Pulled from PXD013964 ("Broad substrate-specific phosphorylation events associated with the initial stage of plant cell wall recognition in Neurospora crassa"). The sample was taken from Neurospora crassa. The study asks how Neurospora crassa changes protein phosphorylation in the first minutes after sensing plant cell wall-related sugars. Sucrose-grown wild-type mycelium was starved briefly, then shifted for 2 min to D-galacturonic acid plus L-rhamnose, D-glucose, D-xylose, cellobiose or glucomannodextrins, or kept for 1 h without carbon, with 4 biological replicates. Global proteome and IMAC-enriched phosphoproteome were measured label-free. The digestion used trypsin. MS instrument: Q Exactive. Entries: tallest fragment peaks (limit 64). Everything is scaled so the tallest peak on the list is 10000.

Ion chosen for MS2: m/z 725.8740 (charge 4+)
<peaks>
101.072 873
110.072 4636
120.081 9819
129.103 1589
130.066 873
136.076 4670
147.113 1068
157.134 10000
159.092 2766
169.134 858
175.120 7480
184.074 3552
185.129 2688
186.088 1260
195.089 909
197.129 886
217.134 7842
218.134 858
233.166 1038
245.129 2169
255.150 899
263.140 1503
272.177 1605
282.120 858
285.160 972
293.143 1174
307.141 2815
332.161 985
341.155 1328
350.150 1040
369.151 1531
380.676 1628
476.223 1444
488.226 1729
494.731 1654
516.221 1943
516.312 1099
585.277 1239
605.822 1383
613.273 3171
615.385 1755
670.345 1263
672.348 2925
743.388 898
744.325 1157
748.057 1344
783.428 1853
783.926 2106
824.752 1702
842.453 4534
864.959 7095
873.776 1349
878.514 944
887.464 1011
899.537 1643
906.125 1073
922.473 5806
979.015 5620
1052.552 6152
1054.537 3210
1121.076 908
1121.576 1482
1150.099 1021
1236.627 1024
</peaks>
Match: ALPFSSGHFLDYLLERPDVAPVWDR
Confidence in the match: 99%
Modified residues: none; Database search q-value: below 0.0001; From protein: Thiamine-4 (thi-4, U9W4I4); Protein's organism: Neurospora crassa; Neutral mass: 2899.467 Da; Order not shown by the fragments: A1-L2, S5-G7, P17-D18, P21-V22, W23-D24
Peak labels: 157.134 [a(2)+] | 120.081 [immonium F] | 217.134 [int(PF-CO)] | 175.120 [y(1)+] | 864.959 [y(14)++] | 1052.552 [y(17)++] | 922.473 [y(15)++] | 979.015 [y(16)++] | 136.076 [immonium Y] | 110.072 [immonium H] | 842.453 [y(7)+] | 1054.537 [y(9)+] | 613.273 [int(PFSSGH)] | 672.348 [y(5)+] | 159.092 [immonium W] | 185.129 [b(2)+] | 245.129 [int(PF)] | 783.926 [y(13)++ 13C] | 783.428 [y(13)++] | 824.752 [y(21)+++] | 369.151 [int(SSGH)] | 1121.576 [y(18)++ 13C] | 476.223 [y(3)+] | 605.822 [y(10)++] | 873.776 [y(22)+++] | 670.345 [y(11)++] | 906.125 [y(23)+++] | 1236.627 [y(21)++] | 332.161 [int(PFS)] | 195.089 [int(GH)] | 1121.076 [y(18)++] | 743.388 [y(6)+] | 197.129 [int(PV)] | 169.134 [int(PV-CO)] | 282.120 [int(SGH)]